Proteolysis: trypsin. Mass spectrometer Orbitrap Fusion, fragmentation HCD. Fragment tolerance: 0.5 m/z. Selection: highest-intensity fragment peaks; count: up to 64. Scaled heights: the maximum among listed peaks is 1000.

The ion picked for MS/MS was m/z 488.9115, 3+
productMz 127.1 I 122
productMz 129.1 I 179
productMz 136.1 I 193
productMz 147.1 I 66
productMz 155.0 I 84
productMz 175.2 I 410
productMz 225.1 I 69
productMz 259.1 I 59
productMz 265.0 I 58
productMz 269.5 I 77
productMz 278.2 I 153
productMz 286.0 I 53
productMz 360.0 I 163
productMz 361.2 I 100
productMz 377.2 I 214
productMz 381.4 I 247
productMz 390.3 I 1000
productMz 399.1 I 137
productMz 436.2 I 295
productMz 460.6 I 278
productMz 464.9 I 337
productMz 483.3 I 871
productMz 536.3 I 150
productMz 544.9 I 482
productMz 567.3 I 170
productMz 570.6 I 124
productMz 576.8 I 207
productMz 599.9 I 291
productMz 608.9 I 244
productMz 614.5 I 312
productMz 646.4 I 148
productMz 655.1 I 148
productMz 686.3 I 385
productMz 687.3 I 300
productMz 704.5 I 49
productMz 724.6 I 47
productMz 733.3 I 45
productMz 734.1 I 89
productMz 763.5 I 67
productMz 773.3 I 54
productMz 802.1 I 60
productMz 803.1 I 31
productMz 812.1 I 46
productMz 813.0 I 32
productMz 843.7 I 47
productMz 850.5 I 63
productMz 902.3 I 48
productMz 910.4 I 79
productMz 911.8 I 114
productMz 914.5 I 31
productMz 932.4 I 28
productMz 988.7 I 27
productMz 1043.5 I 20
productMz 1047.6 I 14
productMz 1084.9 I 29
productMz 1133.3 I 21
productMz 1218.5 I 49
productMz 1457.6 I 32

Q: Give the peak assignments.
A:
* 175.2 = y1 +R
* 278.2 = y4++ +HSR
* 390.3 = y6++ +SH
* 544.9 = y9++ +PPD
* 377.2 = b3 +YGR
* 686.3 = b6 +PPD
* 773.3 = b7 +S
* 910.4 = b8 +H
* 1047.6 = b9 +H
* 381.4 = y6-H2O++
* 483.3 = p-H2O+++
* 136.1 = immonium Y

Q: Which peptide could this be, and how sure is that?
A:
* YGRPPDSHHSRR, probability 99%

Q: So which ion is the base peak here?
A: The signal at m/z 390.3 corresponds to y6++, namely the last 6 residues (SHHSRR), charge 2+.